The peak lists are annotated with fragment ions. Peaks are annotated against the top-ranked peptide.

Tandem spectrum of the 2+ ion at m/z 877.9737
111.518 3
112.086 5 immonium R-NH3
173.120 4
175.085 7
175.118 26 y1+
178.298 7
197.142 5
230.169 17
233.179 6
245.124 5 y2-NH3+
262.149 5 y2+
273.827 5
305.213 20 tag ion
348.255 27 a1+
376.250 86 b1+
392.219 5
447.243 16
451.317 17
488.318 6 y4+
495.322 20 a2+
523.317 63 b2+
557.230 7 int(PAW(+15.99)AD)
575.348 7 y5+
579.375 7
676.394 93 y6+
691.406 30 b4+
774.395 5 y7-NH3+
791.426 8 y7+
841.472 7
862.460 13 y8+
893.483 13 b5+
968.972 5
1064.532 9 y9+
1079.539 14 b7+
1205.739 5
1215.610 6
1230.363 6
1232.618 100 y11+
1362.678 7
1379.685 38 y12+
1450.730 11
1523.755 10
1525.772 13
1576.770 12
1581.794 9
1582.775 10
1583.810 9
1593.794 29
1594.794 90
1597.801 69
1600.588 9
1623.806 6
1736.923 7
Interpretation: (+304.21)-AFPAW(+15.99)ADTSILSR, probability 0.90
Modified residues: a TMTpro tag on the N-terminus and oxidation on W5
Share of listed intensity explained: 59%
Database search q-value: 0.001
Source protein: Methylmalonate-semialdehyde/malonate-semialdehyde dehydrogenase [acylating], mitochondrial (Aldh6a1, Q9EQ20)
Taxon: Mus musculus
Order not fixed by the main ion series: P3-A4

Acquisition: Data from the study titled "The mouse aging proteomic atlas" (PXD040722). Taxon: Mus musculus. Conditions of this sample: strain: C57BL/6J; genotype: wild type; mixed in run: ages 6, 15, 24 and 30 months. Protein cleavage by trypsin. Run on Orbitrap Fusion Lumos.